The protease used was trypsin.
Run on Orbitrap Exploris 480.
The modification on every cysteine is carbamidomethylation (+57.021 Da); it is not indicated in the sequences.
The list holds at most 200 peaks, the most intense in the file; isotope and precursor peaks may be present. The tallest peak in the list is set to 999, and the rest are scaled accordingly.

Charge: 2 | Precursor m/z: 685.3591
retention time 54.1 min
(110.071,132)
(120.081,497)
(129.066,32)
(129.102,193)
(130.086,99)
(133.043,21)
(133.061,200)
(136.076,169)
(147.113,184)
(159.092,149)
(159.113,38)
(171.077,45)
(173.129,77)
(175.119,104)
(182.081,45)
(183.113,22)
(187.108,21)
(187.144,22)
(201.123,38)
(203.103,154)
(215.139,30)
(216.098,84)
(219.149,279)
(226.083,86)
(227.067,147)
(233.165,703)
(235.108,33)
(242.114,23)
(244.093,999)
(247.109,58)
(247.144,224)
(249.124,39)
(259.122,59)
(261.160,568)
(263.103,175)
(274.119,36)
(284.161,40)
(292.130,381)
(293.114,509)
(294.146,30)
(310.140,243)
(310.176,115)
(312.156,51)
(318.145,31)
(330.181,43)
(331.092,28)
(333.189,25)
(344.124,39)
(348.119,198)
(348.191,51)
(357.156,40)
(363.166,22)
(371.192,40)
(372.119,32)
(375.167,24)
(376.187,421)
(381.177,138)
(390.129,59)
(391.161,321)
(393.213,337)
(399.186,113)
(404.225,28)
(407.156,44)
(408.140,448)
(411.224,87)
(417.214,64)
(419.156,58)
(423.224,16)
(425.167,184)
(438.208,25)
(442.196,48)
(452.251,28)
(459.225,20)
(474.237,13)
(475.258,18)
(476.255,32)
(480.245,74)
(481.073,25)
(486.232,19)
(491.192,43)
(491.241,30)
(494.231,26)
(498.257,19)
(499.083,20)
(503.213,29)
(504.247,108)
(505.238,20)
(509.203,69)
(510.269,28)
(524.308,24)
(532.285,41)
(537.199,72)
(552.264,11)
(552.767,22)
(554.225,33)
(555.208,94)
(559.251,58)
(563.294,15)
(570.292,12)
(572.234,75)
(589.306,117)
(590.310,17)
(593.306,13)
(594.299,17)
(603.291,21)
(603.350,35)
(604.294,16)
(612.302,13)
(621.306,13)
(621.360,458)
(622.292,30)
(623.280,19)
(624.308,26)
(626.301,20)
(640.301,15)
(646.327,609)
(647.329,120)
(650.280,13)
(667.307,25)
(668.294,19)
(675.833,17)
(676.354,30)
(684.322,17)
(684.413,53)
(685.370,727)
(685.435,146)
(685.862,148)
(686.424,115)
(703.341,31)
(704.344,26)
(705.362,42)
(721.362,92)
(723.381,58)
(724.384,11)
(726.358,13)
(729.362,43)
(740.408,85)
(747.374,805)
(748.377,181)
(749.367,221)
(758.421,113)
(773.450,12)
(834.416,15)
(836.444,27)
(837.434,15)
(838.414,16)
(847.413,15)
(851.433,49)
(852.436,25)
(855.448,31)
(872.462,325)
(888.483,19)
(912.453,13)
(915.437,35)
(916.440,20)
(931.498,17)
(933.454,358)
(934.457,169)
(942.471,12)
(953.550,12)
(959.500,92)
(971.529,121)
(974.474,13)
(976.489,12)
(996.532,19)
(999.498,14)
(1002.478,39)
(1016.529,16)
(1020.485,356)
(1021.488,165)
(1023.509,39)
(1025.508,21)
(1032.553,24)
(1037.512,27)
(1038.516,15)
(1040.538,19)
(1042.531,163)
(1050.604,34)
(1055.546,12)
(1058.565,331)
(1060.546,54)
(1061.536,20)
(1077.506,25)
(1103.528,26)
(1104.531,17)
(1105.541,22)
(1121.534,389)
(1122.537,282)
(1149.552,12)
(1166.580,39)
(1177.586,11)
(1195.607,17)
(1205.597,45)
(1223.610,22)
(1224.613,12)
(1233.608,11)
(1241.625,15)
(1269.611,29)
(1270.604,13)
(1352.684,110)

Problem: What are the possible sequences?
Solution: (pyro)-QSISVNHPLTYK [almost certain]

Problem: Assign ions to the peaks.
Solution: 621.360 = y5; 393.213 = y3-H2O; 1058.565 = y9; 872.462 = y7; 749.367 = b7; 129.102 = y1-H2O; 147.113 = y1; 136.076 = Imm-Y; 1042.531 = b10-H2O; 381.177 = b4-H2O; 110.071 = Imm-H; 971.529 = y8; 310.176 = y2; 399.186 = b4; 758.421 = y6; 130.086 = y1-NH3; 959.500 = b9; 721.362 = a7; 411.224 = y3; 740.408 = y6-H2O; 480.245 = b9²⁺; 1060.546 = b10; 312.156 = b3; 1205.597 = b11-H2O; 171.077 = a2; 371.192 = a4; 284.161 = a3; 603.350 = y5-H2O; 676.354 = parent-H2O²⁺; 294.146 = b3-H2O; 438.208 = SVNH internal; 524.308 = y4; 1032.553 = a10; 1223.610 = b11; 498.257 = b5; 475.258 = PLTY internal; 931.498 = a9; 1195.607 = a11; 612.302 = b6; 1224.613 = b11 isotope; 942.471 = b9-NH3
Probably co-isolated: VFTSWTGGGAAASR, 2+, precursor 684.34. Ions: 175.119 = y1; 247.144 = b2; 333.189 = y3; 348.191 = b3; 404.225 = y4; 532.285 = y6; 589.306 = y7; 621.306 = b5; 646.327 = y8; 747.374 = y9; 933.454 = y10; 1020.485 = y11; 1121.534 = y12